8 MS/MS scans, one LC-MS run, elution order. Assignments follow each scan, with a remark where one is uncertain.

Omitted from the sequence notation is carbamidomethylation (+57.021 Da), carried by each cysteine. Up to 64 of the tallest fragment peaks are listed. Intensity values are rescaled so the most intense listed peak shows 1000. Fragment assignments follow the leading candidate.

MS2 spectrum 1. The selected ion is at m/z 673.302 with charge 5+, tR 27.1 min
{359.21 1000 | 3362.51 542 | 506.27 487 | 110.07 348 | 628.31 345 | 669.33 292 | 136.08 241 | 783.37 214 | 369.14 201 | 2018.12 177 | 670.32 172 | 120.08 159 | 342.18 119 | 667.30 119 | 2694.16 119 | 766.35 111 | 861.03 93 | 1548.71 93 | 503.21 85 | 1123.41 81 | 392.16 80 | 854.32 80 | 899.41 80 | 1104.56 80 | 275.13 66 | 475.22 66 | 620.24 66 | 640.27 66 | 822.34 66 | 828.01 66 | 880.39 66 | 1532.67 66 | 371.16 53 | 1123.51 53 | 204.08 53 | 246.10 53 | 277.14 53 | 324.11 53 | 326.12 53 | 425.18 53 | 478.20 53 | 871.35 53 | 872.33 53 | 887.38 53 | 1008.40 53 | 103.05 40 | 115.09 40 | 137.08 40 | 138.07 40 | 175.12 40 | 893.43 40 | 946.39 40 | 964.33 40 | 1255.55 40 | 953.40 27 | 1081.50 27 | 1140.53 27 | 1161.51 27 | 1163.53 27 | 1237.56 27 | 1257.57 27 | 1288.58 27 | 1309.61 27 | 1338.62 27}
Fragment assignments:
110.07 Imm-H
120.08 Imm-F
136.08 Imm-Y
175.12 y1
204.08 a2
342.18 y3-17
359.21 y3
369.14 b3
425.18 internal-NYF
503.21 internal-HHNN
506.27 y4
620.24 b5
669.33 y5
766.35 y6-17
783.37 y6
854.32 b7-17
871.35 b7
1008.40 b8
1123.41 b9
1123.51 y9-17
1140.53 y9
1237.56 y10-18
1255.55 y10
1548.71 y12
2694.16 b22
Candidate sequences:
* CAHHNNHHDGLM(ox)NFIHRDEEVNYFPSR: 0.99
Measured neutral mass: 3361.474 Da

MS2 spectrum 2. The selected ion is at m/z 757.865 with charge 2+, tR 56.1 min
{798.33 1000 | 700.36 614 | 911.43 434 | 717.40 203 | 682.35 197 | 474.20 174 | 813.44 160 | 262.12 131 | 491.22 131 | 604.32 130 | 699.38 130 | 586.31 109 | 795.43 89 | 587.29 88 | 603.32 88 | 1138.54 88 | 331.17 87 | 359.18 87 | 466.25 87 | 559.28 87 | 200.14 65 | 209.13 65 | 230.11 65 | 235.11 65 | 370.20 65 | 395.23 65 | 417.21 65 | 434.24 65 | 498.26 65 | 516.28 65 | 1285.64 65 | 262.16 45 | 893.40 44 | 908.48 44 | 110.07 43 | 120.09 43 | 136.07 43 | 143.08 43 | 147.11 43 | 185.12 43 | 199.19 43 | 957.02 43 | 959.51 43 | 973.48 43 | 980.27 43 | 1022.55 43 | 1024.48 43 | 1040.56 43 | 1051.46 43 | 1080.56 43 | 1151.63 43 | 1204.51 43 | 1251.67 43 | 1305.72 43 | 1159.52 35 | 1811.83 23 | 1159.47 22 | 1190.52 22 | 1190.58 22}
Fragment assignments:
143.08 b2
230.11 b3
235.11 internal-SF
262.12 internal-FN
359.18 b4-18
474.20 b5-17
491.22 b5
516.28 y6-98
586.31 b6-18
587.29 b6-17
603.32 y7-98
604.32 b6
699.38 b7-18
700.36 b7-17
717.40 b7
798.33 y8
813.44 y9-98
893.40 y9-18
911.43 y9
1040.56 y11-98
1051.46 b10-17
1138.54 y11
1285.64 y12
Candidate sequences:
* AASFNIIPSS(ph)TGAAK: 0.50
* AASFNIIPSST(ph)GAAK: 0.35
* AASFNIIPS(ph)STGAAK: 0.10
These differ only in where the modification sits.
Measured neutral mass: 1513.715 Da

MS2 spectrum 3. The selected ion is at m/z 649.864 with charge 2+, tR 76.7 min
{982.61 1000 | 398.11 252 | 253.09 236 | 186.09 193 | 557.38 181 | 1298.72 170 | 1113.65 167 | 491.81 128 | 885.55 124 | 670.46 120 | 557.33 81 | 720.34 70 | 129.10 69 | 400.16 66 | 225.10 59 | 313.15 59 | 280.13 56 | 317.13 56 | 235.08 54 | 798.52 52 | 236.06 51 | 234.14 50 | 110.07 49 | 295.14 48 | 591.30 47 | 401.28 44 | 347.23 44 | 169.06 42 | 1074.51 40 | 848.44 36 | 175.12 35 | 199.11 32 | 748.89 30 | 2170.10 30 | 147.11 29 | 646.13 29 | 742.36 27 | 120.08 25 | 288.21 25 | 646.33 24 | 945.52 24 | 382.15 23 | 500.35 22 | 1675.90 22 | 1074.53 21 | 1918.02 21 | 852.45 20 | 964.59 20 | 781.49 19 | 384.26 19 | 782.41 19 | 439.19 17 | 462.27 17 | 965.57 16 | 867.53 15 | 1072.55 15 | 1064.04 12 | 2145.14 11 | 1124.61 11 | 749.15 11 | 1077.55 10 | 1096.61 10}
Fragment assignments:
169.06 b2-17
175.12 y1
186.09 b2
288.21 y2
295.14 internal-PSQ-18
313.15 internal-PSQ
317.13 b3
384.26 y3-17
401.28 y3
491.81 y9^2
500.35 y4
557.33 y10^2
557.38 y5
670.46 y6
742.36 b7
781.49 y7-17
798.52 y7
867.53 y8-18
885.55 y8
964.59 y9-18
965.57 y9-17
982.61 y9
1096.61 y10-17
1113.65 y10
1124.61 b11
1298.72 prec
Candidate sequences:
* GQMPSQIGVLLR: 0.99
Measured neutral mass: 1297.713 Da
Probable co-eluting peptide: DHFYQFQWRPRPPSLLTPEKEEDISK, 5+, precursor 649.53. Ions: y1 147.11, b2 253.09, y3 347.23, b3 400.16, y5 591.30, y6 720.34, y7 848.44, y9 1074.53, b17 2170.10

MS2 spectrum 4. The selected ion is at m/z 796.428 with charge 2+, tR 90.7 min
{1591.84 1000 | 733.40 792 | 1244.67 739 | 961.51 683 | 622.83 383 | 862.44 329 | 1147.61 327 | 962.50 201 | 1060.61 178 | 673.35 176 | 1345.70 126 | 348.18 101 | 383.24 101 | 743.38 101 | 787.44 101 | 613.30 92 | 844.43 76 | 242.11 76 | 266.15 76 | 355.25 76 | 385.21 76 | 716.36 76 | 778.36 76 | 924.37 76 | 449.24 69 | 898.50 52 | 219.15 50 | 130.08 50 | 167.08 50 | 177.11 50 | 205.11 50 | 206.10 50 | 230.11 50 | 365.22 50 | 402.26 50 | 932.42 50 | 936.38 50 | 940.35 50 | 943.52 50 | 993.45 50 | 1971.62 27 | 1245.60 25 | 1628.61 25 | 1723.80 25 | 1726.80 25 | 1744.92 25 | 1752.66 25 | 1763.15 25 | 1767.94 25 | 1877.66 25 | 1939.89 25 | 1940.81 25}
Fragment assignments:
219.15 a2
385.21 y4-17
622.83 y12^2
673.35 y13^2
716.36 y7-17
733.40 y7
844.43 y8-18
862.44 y8
943.52 y9-18
961.51 y9
1147.61 y11
1244.67 y12
1345.70 y13
1591.84 prec
Candidate sequences:
* VFTPSVVEPSFGIGR: 0.45
* VFTPSVVEPSFGLGR: 0.45
Mass alone cannot separate the I and L versions.
Measured neutral mass: 1590.841 Da

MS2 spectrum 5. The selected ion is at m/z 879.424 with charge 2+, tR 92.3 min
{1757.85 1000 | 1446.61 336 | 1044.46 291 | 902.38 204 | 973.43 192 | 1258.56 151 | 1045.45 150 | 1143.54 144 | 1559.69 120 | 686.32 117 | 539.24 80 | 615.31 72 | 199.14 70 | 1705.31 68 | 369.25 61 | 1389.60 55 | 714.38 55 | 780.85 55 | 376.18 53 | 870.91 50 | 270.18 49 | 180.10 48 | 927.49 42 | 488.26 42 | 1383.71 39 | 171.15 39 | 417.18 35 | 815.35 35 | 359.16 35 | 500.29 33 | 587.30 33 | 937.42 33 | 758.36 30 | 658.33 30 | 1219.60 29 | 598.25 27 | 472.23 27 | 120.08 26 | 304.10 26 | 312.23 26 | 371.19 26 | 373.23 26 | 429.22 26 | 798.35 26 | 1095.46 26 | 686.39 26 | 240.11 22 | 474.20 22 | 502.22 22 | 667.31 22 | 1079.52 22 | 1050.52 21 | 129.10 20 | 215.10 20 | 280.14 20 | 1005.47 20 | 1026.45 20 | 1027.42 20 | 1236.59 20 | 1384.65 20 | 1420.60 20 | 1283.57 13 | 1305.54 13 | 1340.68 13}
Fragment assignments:
129.10 y1-18
199.14 b2
215.10 internal-DV
270.18 internal-VIG
312.23 b3
359.16 y3-17
369.25 b4
376.18 y3
417.18 internal-IGMD
500.29 b5
539.24 y4
615.31 b6
686.32 y5
686.39 a7
714.38 b7
815.35 y6
870.91 prec-17^2
902.38 y7
973.43 y8
1026.45 y9-18
1044.46 y9
1143.54 y10
1219.60 b12
1258.56 y11
1389.60 y12
1446.61 y13
1559.69 y14
1757.85 prec
Candidate sequences:
* VVIGMDVAASEFYNDK: 0.99
Measured neutral mass: 1756.833 Da

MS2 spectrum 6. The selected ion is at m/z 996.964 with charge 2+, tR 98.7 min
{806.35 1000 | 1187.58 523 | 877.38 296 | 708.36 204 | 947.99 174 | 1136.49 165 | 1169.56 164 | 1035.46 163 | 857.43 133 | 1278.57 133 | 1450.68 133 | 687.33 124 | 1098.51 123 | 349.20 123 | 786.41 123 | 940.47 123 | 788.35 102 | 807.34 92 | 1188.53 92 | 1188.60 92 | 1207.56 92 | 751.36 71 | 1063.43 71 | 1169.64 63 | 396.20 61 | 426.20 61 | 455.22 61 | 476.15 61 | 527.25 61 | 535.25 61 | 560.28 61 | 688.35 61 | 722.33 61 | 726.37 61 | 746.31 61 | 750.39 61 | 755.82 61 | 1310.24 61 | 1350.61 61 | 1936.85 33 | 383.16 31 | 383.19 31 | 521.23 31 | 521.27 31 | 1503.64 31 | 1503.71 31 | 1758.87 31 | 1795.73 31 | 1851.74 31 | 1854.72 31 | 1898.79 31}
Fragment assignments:
708.36 y8-98
786.41 b9
788.35 y8-18
806.35 y8
857.43 b10
877.38 y9
940.47 b11-18
947.99 prec-98^2
1035.46 y11
1136.49 y12
1169.56 b14-18
1187.58 b14
1207.56 y13
1278.57 y14
1450.68 y16
1503.71 y17-18
Candidate sequences:
* VPTSSATAAATSAAPPGGS(ph)PSK: 0.65
* VPTSSATAAATSAAPPGGSPS(ph)K: 0.20
These differ only in where the modification sits.
Measured neutral mass: 1991.913 Da

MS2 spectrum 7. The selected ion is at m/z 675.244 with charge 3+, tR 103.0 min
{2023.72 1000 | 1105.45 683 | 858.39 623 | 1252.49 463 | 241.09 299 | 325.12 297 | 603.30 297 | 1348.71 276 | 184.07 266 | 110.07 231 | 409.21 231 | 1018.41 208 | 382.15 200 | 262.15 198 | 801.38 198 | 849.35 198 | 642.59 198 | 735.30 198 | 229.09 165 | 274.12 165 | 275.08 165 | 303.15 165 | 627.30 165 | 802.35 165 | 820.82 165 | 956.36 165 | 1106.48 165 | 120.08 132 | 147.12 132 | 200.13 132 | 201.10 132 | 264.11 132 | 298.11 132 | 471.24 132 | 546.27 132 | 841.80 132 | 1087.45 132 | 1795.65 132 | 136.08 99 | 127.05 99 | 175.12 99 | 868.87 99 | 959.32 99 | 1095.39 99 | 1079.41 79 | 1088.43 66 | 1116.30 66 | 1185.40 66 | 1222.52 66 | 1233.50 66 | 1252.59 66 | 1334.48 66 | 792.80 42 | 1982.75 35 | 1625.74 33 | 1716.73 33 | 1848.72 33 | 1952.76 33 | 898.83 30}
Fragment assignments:
110.07 Imm-H
120.08 Imm-F
175.12 y1
201.10 a4
229.09 b4
262.15 y2
275.08 internal-GGC
325.12 b6-18
382.15 b7-18
409.21 y3
546.27 y4
603.30 y5
642.59 prec-98^3
735.30 y13-98^2
801.38 y7-98
820.82 y16-98^2
858.39 y8-98
956.36 y8
1018.41 y9-98
1105.45 y10-98
1185.40 y10-18
1252.49 y11-98
1795.65 y17
2023.72 prec
Candidate sequences:
* GGGGGGGGGCFSCGES(ph)GHFSR: 0.99
Measured neutral mass: 2022.710 Da

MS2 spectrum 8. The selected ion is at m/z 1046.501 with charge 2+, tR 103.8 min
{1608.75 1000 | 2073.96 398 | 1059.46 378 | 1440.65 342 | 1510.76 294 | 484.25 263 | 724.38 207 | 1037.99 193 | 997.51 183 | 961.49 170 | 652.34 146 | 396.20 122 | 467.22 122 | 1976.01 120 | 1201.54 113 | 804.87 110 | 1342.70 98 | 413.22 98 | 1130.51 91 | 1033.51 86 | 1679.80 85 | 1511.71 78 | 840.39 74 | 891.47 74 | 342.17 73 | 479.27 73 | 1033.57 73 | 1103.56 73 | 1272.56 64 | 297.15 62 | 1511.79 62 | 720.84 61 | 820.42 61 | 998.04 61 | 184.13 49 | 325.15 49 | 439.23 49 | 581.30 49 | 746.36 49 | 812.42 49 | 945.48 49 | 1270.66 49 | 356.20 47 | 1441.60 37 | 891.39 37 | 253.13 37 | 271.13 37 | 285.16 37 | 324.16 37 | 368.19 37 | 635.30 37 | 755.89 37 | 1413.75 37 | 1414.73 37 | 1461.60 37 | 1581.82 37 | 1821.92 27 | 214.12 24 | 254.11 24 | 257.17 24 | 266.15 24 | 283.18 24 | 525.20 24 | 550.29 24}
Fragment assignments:
253.13 b3-18
254.11 b3-17
285.16 internal-AAAA
324.16 b4-18
325.15 b4-17
342.17 b4
413.22 b5
439.23 y4-17
467.22 b6-17
484.25 b6
581.30 b7
652.34 b8
720.84 y16^2
724.38 y8
755.89 y18-98^2
804.87 y18^2
820.42 b10
840.39 y19^2
891.39 y9
891.47 b11
945.48 b12-17
961.49 y11-98
997.51 prec-98^2
1037.99 prec-17^2
1059.46 y11
1103.56 y13-98
1130.51 y12
1201.54 y13
1270.66 b16-98
1272.56 y14
1342.70 y16-98
1413.75 y17-98
1440.65 y16
1510.76 y18-98
1511.71 y17
1581.82 y19-98
1608.75 y18
1679.80 y19
Candidate sequences:
* QAAAAAPAPAAAAPAS(ph)PGGGPSPR: 0.90
Measured neutral mass: 2090.987 Da

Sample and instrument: Embryos from imbibed half-grains were extracted in 8 M urea, digested with Lys-C and trypsin, and SDB-XC desalted. Phosphopeptides were enriched by HAMMOC titania tips and analysed by LC-MS/MS on a TripleTOF 5600. Recorded for this sample: organism: Hordeum vulgare; strain: Golden Promise; material: embryo; extract: phosphopeptide enrichment (HAMMOC, titania). Proteins were cut into peptides with trypsin. Recorded on TripleTOF 5600.